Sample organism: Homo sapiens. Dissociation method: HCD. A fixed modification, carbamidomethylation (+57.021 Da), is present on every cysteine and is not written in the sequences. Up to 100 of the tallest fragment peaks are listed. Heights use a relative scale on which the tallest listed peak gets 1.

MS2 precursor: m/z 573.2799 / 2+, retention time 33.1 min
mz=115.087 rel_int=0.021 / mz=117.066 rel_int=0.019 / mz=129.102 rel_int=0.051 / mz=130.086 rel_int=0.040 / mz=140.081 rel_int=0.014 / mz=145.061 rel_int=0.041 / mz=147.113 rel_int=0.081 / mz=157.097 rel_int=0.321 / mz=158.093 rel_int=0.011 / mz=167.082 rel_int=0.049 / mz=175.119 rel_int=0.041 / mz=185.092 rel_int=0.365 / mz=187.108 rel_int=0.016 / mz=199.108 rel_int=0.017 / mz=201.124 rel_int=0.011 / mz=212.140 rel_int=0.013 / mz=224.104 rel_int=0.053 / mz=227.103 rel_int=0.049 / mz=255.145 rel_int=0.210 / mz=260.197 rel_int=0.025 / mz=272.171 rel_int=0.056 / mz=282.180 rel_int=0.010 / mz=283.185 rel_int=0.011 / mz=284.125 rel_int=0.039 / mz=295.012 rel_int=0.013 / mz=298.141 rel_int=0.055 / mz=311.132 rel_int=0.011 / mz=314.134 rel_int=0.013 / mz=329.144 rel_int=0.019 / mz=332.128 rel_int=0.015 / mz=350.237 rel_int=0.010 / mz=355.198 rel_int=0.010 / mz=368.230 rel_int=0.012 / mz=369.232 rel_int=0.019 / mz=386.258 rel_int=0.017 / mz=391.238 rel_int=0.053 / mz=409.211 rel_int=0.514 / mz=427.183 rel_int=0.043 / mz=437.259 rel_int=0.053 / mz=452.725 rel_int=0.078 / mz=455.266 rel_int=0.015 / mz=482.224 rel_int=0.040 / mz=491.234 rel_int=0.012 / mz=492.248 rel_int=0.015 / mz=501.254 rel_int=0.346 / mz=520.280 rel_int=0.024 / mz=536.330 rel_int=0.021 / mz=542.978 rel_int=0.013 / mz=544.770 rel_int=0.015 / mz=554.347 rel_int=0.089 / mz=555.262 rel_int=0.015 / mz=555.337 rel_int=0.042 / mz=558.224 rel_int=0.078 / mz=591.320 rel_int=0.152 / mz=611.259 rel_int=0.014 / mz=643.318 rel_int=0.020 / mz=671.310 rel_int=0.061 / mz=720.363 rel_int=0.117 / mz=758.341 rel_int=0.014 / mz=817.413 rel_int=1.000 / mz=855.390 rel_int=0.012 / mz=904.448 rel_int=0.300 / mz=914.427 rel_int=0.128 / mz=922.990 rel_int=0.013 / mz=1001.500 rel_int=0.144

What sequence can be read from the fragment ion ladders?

The precursor, m/z 573.2799 with charge state 2+, has neutral mass 1144.545 Da.

In the y series, reading runs from the C-terminus and begins at water plus a proton (19.018):
y1 147.113: +128.095 = K
y2 260.197: +113.084 = L/I
y3 391.238: +131.041 = M
y4 520.280: +129.042 = E
y5 591.320: +71.040 = A
y6 720.363: +129.043 = E
y7 817.413: +97.050 = P
y8 904.448: +87.035 = S
y9 1001.500: +97.052 = P
End of the y ladder to MH+: 144.05 = tentatively G + S, order unknown

Starting from a proton (1.007), the b series reads from the N-terminus:
b2 145.061: +144.054 = tentatively G + S, order unknown
b4 329.144: +184.083 = tentatively P + S, order unknown

That gives <gap 144.054>PSPEAEMLK; these steps do not settle the rest. Read L as L or I.

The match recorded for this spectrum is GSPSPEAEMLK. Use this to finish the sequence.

The gap of 144.054 is GS, calculated 144.053.
The whole peptide comes to 1144.543 Da, against 1144.545 measured.

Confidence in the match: 99%
Annotated peaks:
* 117.066 = a2+
* 129.102 = y1-H2O+
* 130.086 = y1-NH3+
* 145.061 = b2+
* 147.113 = y1+
* 157.097 = int SP-CO
* 167.082 = int SP-H2O
* 185.092 = int SP
* 199.108 = int PE-CO
* 224.104 = b3-H2O+
* 227.103 = int PE
* 260.197 = y2+
* 298.141 = int PEA
* 311.132 = b4-H2O+
* 314.134 = int SPE
* 329.144 = b4+
* 332.128 = int AEM
* 391.238 = y3+
* 409.211 = y7++
* 427.183 = int PEAE
* 452.725 = y8++
* 482.224 = int PSPEA
* 492.248 = y9-H2O++
* 501.254 = y9++
* 520.280 = y4+
* 544.770 = y10++
* 558.224 = int PEAEM
* 591.320 = y5+
* 671.310 = int PEAEML
* 720.363 = y6+
* 817.413 = y7+
* 904.448 = y8+
* 1001.500 = y9+